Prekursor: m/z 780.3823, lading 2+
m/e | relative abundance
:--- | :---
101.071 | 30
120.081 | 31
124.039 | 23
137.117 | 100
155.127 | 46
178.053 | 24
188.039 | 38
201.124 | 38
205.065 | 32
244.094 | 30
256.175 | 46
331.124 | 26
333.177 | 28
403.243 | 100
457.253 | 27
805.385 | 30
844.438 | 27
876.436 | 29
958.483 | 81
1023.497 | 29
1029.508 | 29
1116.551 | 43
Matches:
#1 LSDQSANNNNVFTK(+8) (99%)
Molecular formula: C58[13C]6H102N18[15N]2O25; Bonds covered: 7 of 13; Protein: Tax1-binding protein 1 (TAX1BP1, Q86VP1); Measured neutral mass: 1558.750 Da
Peak labels:
101.071: immonium Q
120.081: immonium F
137.117: y_1-H2O+
155.127: y_1+
201.124: b_2+
244.094: internal DQ
256.175: y_2+
331.124: internal SDQ
403.243: y_3+
844.438: y_7+
958.483: y_8+
1116.551: y_10+

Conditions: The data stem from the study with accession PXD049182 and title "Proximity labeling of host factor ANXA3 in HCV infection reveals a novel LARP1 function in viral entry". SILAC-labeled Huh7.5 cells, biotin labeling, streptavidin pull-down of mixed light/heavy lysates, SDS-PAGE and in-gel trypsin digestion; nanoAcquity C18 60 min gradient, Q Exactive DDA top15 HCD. Sample details: organism: Homo sapiens; hepatitis C virus; strain: Huh7.5; material: cell lysate streptavidin pull-down; extract: biotinylated proteins, streptavidin enrichment, in-gel trypsin digest. Digestion was done with trypsin. The spectra come from Q Exactive, and fragmentation was by HCD.